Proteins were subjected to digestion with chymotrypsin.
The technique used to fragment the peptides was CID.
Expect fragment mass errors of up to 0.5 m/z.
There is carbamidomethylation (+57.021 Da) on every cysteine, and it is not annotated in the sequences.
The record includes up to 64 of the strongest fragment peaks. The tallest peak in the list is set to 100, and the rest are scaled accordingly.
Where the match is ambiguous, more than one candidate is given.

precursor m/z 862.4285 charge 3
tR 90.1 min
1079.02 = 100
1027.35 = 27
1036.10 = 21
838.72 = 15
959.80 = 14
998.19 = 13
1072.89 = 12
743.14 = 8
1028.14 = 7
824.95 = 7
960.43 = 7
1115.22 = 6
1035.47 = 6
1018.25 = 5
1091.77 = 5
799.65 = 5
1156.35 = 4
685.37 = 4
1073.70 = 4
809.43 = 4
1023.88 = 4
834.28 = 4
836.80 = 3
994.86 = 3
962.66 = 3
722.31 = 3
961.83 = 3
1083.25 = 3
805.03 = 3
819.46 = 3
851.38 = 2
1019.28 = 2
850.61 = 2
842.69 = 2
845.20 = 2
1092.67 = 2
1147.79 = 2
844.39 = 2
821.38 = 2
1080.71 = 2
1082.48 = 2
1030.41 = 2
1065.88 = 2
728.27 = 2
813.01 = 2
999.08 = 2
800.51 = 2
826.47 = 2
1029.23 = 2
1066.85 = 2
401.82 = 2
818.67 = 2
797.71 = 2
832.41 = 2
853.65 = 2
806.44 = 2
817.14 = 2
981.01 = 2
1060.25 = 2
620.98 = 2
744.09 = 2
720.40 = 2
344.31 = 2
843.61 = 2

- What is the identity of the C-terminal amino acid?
  Leucine or isoleucine [L/I].

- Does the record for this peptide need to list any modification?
  None.

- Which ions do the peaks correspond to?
  1027.35 -> y(17)^2+, 743.14 -> y(12)^2+, 1091.77 -> y(18)^2+, 799.65 -> y(13)^2+, 1156.35 -> y(19)^2+

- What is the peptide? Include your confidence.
  NCEEPTEKLPFPIIDDRNREL, 99%

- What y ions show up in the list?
  y12, y13, y17, y18 and y19.

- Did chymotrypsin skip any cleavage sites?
  Count: 0.